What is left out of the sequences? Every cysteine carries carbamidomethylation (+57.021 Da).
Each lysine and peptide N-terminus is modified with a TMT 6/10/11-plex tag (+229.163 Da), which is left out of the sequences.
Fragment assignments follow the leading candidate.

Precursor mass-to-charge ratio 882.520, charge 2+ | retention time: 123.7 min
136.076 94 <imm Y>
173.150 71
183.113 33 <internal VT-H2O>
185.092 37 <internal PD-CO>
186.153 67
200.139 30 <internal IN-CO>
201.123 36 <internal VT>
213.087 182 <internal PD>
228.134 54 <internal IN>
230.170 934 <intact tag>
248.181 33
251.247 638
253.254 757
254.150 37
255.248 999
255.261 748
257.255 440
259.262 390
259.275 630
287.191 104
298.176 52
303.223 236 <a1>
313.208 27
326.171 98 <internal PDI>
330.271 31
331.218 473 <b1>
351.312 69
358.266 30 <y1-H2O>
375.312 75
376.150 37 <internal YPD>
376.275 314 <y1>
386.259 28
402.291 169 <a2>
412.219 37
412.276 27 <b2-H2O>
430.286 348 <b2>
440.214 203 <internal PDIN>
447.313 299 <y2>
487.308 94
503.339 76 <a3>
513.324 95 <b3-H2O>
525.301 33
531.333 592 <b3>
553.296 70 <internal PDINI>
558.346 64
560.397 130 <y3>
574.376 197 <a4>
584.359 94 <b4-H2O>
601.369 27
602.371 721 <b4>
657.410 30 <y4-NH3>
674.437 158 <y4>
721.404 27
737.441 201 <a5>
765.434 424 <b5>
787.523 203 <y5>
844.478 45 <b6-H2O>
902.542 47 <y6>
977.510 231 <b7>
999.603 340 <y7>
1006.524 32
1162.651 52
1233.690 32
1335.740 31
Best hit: TVTAYPDINIAK
P(correct): 0.99
Calculated monoisotopic mass: 1763.0235 Da
Matched intensity: 56%
Bonds covered: 11 of 11
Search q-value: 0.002
Taxon: Mytilus galloprovincialis
Precursor neutral mass: 1763.025 Da
Specificity: one end was not made by the enzyme

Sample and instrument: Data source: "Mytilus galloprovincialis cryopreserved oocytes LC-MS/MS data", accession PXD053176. Sample source (organism): Mytilus galloprovincialis. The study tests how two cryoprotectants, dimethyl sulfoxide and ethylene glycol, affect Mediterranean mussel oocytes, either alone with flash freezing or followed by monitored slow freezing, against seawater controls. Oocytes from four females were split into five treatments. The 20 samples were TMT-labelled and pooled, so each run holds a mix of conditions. Cleaved with trypsin. Instrument = LTQ Orbitrap Elite.